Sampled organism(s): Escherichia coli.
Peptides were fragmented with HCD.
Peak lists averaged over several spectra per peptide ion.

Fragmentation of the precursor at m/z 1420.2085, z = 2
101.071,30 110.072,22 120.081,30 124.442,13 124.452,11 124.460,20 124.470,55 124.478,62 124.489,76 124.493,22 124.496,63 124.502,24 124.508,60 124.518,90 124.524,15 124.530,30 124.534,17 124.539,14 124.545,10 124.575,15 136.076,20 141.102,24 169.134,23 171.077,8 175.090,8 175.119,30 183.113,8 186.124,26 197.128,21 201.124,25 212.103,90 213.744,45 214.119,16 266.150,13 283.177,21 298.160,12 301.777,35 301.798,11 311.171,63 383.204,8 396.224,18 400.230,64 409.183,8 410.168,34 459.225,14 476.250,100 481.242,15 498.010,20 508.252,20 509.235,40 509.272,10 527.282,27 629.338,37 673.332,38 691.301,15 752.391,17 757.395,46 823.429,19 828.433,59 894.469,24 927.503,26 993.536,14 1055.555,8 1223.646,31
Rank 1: PVTQTPQAAVT(+79.97)SNVAAPAQVAQTQPQR 0.50; PVTQTPQAAVTS(+79.97)NVAAPAQVAQTQPQR 0.45
Same sequence; the site is what is uncertain.
Taxon: Escherichia coli
Fragment assignments for the first candidate: {"y1": 175.119, "y3": 400.230, "y5": 629.338, "y6": 757.395, "y7": 828.433, "y8": 927.503, "y9": 1055.555, "y11": 1223.646, "b2": 197.128, "b5": 527.282, "b7": 752.391, "b8": 823.429, "b9": 894.469, "b10": 993.536, "y3-NH3": 383.204, "b5-H2O": 509.272, "a2": 169.134, "int. AAPA": 311.171, "int. PAQV": 396.224, "imm(Q)": 101.071}